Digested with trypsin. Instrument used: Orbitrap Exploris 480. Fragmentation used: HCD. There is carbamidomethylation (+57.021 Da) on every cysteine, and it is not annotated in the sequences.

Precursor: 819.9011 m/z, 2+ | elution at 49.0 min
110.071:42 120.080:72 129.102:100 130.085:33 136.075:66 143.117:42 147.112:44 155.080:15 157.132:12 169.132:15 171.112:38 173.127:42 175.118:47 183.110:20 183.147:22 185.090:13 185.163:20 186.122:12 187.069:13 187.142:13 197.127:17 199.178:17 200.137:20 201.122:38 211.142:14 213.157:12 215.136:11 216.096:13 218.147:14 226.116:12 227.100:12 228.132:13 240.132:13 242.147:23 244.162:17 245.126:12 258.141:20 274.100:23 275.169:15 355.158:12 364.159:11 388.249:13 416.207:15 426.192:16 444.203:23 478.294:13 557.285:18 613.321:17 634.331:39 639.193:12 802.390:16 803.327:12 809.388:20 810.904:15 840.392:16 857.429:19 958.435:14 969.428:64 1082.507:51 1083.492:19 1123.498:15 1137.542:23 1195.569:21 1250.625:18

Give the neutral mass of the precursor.
1637.788 Da, where the mass equals 2 times (m/z − 1.00728).

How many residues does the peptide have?
15 residues in total.

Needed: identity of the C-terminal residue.
Lysine (K)

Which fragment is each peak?
y1-18 (129.10) | Imm-F (120.08) | y8 (969.43) | y9 (1082.51) | y1 (147.11) | a2 (143.12) | y2-17 (201.12) | b2 (171.11) | y1-17 (130.09) | internal SDA (274.10) | b5 (444.20) | y10 (1195.57) | y2-18 (200.14) | y7 (809.39) | b3 (258.14) | b6 (557.29) | b5-18 (426.19) | prec-18(2+) (810.90) | a5 (416.21) | y2 (218.15) | y4 (478.29) | b3-18 (240.13) | b4-18 (355.16)

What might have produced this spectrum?
GLSDALICTDDFIAK - confident

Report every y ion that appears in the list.
y1, y2, y4, y7, y8, y9 and y10.

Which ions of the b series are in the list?
b2, b3, b5 and b6.